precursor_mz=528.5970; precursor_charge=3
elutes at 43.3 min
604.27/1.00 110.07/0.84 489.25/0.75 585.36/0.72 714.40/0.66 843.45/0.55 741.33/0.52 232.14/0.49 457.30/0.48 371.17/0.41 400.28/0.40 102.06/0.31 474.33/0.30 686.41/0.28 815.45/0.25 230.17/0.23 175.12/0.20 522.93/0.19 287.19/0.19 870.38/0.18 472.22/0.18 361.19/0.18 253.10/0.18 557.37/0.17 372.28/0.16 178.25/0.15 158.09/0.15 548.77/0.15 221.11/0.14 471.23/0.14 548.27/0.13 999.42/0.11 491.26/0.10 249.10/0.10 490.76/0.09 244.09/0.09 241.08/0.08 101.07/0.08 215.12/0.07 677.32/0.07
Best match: [+229.1629]-GIGQEEHDQEGR
Confidence: very strong
Mods: a TMT 6/10/11-plex tag on the N-terminus; Intensity explained: 93%; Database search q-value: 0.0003; From protein: Exodeoxyribonuclease III Xth (Dhaf_4586, B8FWT9); Order not fixed by the main ion series: none
Assigned peaks: 604.27 y5+, 110.07 imm H, 489.25 y4+, 585.36 b4+, 714.40 b5+, 843.45 b6+, 741.33 y6+, 232.14 y2+, 457.30 b3+, 371.17 y6++, 400.28 b2+, 102.06 imm E, 686.41 a5+, 815.45 a6+, 230.17 whole tag, 175.12 y1+, 522.93 prec-NH3+++, 287.19 b1+, 870.38 y7+, 472.22 y4-NH3+, 361.19 y3+, 253.10 int. HD, 557.37 a4+, 372.28 a2+, 158.09 y1-NH3+, 548.77 b8++ iso1, 471.23 y4-H2O+, 548.27 b8++, 999.42 y8+, 491.26 b7++ iso1, 490.76 b7++, 244.09 int. DQ, 101.07 imm Q, 215.12 y2-NH3+

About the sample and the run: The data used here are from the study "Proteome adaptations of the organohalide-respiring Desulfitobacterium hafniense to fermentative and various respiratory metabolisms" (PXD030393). Taxonomy: Desulfitobacterium hafniense DCB-2. The sample: strain: DCB-2; material: cells; extract: OFF-Gel peptide fraction; fraction: 02. The peptides come from proteins digested with trypsin. The mass spectrometer used was Orbitrap Fusion Lumos, with HCD as the fragmentation method.